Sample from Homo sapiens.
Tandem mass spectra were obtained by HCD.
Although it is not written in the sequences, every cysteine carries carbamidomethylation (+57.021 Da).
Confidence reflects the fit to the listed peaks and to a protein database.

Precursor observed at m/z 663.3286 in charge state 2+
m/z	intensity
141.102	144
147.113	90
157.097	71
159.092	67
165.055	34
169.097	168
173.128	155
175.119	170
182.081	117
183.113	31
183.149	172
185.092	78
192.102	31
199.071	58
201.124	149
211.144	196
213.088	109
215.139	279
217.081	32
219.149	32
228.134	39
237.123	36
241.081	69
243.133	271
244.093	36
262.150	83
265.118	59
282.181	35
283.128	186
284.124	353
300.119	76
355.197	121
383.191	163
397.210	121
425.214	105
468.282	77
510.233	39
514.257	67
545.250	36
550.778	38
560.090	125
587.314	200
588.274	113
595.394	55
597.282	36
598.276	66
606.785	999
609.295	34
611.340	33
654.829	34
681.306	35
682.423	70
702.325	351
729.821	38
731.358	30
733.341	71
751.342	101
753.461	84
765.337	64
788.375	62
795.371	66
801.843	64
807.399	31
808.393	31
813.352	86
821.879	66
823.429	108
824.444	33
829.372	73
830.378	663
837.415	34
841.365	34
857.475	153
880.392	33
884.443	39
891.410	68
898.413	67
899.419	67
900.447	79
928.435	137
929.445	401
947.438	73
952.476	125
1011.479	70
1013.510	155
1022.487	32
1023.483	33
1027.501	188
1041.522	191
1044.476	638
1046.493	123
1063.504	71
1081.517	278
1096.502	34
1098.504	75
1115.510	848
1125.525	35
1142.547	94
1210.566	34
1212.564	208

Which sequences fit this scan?
LPADVQNYYSR (prob. 99%)

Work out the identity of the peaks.
141.102 = int(PA-CO), 169.097 = int(PA), 175.119 = y1+, 183.149 = a2+, 211.144 = b2+, 228.134 = int(VQ), 262.150 = y2+, 282.181 = b3+, 284.124 = int(PAD), 383.191 = int(PADV), 397.210 = b4+, 425.214 = y3+, 588.274 = y4+, 598.276 = y10-NH3++, 606.785 = y10++, 702.325 = y5+, 813.352 = y6-NH3+, 830.378 = y6+, 929.445 = y7+, 1044.476 = y8+, 1046.493 = b9-H2O+, 1115.510 = y9+, 1212.564 = y10+